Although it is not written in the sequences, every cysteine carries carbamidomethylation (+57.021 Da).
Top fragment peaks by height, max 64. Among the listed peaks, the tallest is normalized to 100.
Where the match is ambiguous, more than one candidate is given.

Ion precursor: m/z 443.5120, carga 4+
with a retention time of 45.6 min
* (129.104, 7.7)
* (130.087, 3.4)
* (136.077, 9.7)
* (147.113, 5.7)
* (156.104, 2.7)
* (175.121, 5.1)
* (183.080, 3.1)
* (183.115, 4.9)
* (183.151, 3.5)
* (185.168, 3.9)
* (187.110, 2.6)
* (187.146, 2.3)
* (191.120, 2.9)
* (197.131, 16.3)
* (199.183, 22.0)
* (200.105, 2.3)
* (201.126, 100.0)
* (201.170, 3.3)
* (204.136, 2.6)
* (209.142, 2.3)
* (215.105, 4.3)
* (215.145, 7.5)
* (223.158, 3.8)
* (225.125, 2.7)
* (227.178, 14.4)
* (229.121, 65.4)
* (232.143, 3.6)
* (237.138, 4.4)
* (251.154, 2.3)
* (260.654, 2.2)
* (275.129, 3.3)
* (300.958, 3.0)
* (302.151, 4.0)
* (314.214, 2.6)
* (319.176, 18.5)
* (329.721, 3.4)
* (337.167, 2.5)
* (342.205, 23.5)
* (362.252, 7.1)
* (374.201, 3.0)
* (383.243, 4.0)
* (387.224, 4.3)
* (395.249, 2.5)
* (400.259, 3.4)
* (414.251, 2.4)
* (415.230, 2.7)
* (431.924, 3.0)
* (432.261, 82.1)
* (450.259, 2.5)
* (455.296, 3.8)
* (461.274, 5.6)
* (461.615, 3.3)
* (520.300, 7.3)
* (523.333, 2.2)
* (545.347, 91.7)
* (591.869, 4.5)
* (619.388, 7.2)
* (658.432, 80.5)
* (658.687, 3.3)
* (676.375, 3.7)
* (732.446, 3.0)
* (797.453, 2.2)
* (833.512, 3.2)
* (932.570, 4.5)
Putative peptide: ELFAQHIVTIVHHVK [very likely]
PTMs: none
Molecular formula: C83H131N23O20
Monoisotopic mass: 1769.9941 Da
Error: +14.0 ppm
Intensity explained: 8%
Source protein: Thyroid hormone receptor-associated protein 3 (THRAP3, Q9Y2W1)
Interpreted peaks: [(129.104, "y1-18"), (520.300, "y4"), (147.113, "y1"), (461.274, "y12(3+)"), (932.570, "y8"), (591.869, "y10(2+)"), (383.243, "y3"), (130.087, "y1-17"), (833.512, "y7"), (732.446, "y6"), (225.125, "b2-18"), (523.333, "y9(2+)"), (260.654, "y4(2+)")]

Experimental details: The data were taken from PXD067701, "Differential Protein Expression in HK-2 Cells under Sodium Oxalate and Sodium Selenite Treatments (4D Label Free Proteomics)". The sample was taken from Homo sapiens. Conditions of this sample: strain: HK-2; material: cells. The proteins underwent trypsin digestion. Mass spectrometer Q Exactive, fragmentation HCD.